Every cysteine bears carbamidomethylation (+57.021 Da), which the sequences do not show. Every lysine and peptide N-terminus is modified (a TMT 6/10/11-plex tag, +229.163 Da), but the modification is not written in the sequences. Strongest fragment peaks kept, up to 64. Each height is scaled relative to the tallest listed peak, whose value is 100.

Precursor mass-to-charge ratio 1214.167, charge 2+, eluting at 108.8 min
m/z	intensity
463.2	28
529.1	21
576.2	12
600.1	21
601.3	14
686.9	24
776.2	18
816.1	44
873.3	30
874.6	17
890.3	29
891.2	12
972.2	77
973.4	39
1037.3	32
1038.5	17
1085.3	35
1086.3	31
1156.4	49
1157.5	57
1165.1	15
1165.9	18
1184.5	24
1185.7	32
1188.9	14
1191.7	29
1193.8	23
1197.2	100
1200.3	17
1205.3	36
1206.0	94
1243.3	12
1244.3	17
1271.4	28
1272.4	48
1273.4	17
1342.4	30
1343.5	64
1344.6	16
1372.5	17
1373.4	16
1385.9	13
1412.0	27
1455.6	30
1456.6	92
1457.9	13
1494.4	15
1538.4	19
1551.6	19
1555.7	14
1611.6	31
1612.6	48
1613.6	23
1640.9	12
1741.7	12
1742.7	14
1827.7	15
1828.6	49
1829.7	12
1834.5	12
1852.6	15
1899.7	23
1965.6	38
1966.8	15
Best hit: NNAASEGVLASFFNSLLSK - confident
PTMs: only the fixed ones | Share of listed intensity explained: 43% | Backbone bonds with an ion: 12 of 18 | Source protein: Cytoplasmic dynein 1 light intermediate chain 2 (Dync1li2, Q6PDL0) | Residues the ladder does not order: N1-A3, S5-E6, G7-V8, S15-L16, S18-K19
Identified fragments:
m/z 463.2: y2
m/z 576.2: y3
m/z 776.2: y5
m/z 890.3: y6
m/z 1037.3: y7
m/z 1184.5: y8
m/z 1271.4: y9
m/z 1342.4: y10
m/z 1455.6: y11
m/z 1611.6: y13
m/z 1827.7: y15
m/z 529.1: b3
m/z 600.1: b4
m/z 816.1: b6
m/z 972.2: b8
m/z 1085.3: b9
m/z 1156.4: b10
m/z 1243.3: b11
m/z 1372.5: b12-H2O
m/z 873.3: b7 or y6-NH3
m/z 1205.3: precursor-H2O^2+
m/z 1206.0: precursor-NH3^2+
m/z 891.2: y6 isotope
m/z 973.4: b8 isotope
m/z 1038.5: y7 isotope
m/z 1373.4: b12-H2O isotope

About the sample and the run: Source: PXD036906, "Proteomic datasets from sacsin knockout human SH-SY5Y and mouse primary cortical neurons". The sample was taken from Mus musculus. Proteolytic enzyme: trypsin. Fragmentation method: CID. Fragments were measured at unit resolution, so match them within 0.5 m/z.